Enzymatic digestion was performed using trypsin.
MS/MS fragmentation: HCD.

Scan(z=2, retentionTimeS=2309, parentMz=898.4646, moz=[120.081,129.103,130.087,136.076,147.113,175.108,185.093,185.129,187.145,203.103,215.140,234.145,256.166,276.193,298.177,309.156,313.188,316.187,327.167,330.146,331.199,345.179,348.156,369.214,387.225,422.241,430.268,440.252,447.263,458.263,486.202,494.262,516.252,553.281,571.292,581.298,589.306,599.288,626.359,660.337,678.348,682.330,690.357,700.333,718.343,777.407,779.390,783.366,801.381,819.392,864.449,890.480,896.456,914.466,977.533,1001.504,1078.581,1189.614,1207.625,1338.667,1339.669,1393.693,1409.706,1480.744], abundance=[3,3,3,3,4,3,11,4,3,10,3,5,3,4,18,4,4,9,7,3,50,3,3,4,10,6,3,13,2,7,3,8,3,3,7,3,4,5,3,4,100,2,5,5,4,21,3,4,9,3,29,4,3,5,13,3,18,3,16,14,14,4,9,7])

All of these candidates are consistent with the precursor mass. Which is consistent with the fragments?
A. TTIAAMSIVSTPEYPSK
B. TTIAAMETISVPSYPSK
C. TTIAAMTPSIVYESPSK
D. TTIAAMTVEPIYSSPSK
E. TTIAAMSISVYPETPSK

B, sequence TTIAAMETISVPSYPSK. Totals of matched b and y ions: 13 for A, 20 for B, 13 for C, 13 for D and 12 for E.

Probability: 99%
Labelled peaks: {"y1": 147.11, "y2": 234.15, "y3": 331.20, "y4": 494.26, "y5": 581.30, "y6": 678.35, "y8": 864.45, "y9": 977.53, "y10": 1078.58, "y11": 1207.63, "y12": 1338.67, "y13": 1409.71, "y14": 1480.74, "b2": 203.10, "b3": 316.19, "b4": 387.23, "b5": 458.26, "b6": 589.31, "b7": 718.34, "b8": 819.39, "y1-18": 129.10, "y1-17": 130.09, "y3-18": 313.19, "y6-18": 660.34, "y11-18": 1189.61, "b2-18": 185.09, "b3-18": 298.18, "b4-18": 369.21, "b5-18": 440.25, "b6-18": 571.29, "b7-18": 700.33, "b8-18": 801.38, "b9-18": 914.47, "b10-18": 1001.50, "a2": 175.11, "a5": 430.27, "internal IA": 185.13, "internal TI-28": 187.15, "internal TI": 215.14, "internal IAA": 256.17, "internal PSY-18": 330.15, "internal PSY": 348.16, "imm(Y)": 136.08, "y12+i": 1339.67}